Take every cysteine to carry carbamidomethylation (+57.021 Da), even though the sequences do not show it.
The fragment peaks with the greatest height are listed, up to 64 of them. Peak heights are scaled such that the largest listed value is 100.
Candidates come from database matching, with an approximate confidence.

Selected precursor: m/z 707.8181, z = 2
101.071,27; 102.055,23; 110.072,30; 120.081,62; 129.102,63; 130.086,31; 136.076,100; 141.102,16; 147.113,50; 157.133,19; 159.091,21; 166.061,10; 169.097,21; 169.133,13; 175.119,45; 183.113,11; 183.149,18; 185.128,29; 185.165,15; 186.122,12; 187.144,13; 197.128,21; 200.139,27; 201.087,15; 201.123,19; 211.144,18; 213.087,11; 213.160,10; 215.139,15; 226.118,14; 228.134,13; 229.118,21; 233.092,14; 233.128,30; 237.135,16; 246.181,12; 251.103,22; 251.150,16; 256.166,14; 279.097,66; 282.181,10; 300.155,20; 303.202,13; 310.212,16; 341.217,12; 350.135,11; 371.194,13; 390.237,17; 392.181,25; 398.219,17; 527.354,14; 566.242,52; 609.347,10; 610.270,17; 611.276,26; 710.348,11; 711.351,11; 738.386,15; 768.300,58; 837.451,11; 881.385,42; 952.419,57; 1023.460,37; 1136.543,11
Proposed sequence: YDLAAISDMMER
P(correct): 0.99
Other contenders: n/a
Elemental formula: C59H95N15O21S2
Theoretical neutral mass: 1413.6268 Da
Explained intensity: 38%
Bond coverage: 7 of 11
Protein: ATP-dependent Clp protease proteolytic subunit (NCU04578, Q1K659)
Protein's organism: Neurospora crassa
Fragment ions: y1 at 175.12; y4 at 566.24; y6 at 768.30; y7 at 881.39; y8 at 952.42; y9 at 1023.46; y10 at 1136.54; b2 at 279.10; b3 at 392.18; a2 at 251.10; internal LAA at 256.17; internal DLA at 300.16; internal DLAA at 371.19; Imm-E at 102.06; Imm-Y at 136.08

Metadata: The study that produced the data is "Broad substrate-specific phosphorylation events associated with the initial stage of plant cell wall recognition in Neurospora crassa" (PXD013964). The sample was taken from Neurospora crassa. Experimental condition: strain: FGSC 2489; genotype: wild type; medium: Vogel's salts, pre-grown on 2% sucrose; treatment: glucomannodextrins; dose: 2 mM; time: 2 minute. The proteins had been digested by trypsin. Note that the instrument was Q Exactive.